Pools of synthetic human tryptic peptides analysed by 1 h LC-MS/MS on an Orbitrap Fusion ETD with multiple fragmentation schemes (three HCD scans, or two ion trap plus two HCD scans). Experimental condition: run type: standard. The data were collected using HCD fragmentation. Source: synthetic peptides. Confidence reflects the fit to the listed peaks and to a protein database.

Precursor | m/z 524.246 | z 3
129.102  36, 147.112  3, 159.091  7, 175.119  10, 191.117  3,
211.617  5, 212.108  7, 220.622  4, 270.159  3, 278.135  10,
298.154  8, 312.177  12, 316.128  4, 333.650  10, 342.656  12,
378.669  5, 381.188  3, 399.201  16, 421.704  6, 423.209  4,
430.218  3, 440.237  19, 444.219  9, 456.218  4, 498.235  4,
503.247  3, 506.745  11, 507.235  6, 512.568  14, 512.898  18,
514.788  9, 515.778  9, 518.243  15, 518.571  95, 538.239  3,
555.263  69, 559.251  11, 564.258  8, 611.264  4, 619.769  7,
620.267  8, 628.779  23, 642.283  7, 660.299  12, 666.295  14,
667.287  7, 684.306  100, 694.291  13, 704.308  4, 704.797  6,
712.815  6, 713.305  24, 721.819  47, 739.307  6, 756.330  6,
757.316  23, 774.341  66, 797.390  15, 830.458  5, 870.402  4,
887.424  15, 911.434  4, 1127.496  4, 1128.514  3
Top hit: KWEDTNIEDQHR (99%)
Calculated monoisotopic mass: 1569.7172 Da | Intensity explained: 81% | Bond coverage: 11 of 11
Assigned peaks: 159.091 immonium W, 175.119 y1, 212.108 y3-NH3^2+, 220.622 y3^2+, 278.135 y4^2+, 298.154 b2-NH3, 312.177 y2, 316.128 WE internal, 333.650 y5-H2O^2+, 342.656 y5^2+, 378.669 b6-H2O^2+, 399.201 y6^2+, 423.209 y3-NH3, 440.237 y3, 444.219 b3, 456.218 y7^2+, 498.235 y8-NH3^2+, 506.745 y8^2+, 518.243 prec-H2O^3+, 518.571 prec-NH3^3+, 538.239 y4-NH3, 555.263 y4, 559.251 b4, 564.258 y9^2+, 619.769 y10-H2O^2+, 620.267 y10-NH3^2+, 628.779 y10^2+, 642.283 b5-H2O, 660.299 b5, 666.295 y5-H2O, 684.306 y5, 712.815 y11-H2O^2+, 713.305 y11-NH3^2+, 721.819 y11^2+, 756.330 b6-H2O, 757.316 b6-NH3, 774.341 b6, 797.390 y6, 870.402 b7-NH3, 887.424 b7, 911.434 y7